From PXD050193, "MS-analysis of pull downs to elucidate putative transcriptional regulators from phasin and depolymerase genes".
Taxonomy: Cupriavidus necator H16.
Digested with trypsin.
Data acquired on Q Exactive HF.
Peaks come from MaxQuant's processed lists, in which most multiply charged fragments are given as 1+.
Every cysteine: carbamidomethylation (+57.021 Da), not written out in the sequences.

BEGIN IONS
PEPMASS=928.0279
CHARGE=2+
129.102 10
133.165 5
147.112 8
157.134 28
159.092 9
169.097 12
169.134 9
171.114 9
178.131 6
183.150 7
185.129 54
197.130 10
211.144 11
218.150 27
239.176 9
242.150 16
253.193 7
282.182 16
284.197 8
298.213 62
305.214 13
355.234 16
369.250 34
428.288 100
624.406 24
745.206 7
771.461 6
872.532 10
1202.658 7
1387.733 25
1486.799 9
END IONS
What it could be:
* ALIAVGQSGWTFPVPLAK (99%)
Modified residues: none | Molecular formula: C89H139N21O22 | Explained intensity: 83% | Backbone bonds with an ion: 10 of 17 | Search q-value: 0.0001 | Source protein: DUF2950 domain-containing protein (H16_B2075, Q0JZG7) | Location: 104-121 | Neutral mass: 1854.041 Da | Residues the ladder does not order: A1-L2, G6-Q7, S8-W10, T11-F12, P13-V14, P15-L16
Explained peaks: 147.112 is y1, 218.150 is y2, 428.288 is y4, 624.406 is y6, 872.532 is y8, 1202.658 is y11, 1387.733 is y13, 1486.799 is y14, 185.129 is b2, 298.213 is b3, 369.250 is b4, 129.102 is y1-H2O, 157.134 is a2, 169.134 is int(PV-CO), 171.114 is int(AV), 183.150 is int(PL-CO), 197.130 is int(PV), 211.144 is int(PL), 282.182 is int(PLA), 284.197 is int(IAV), 159.092 is imm. W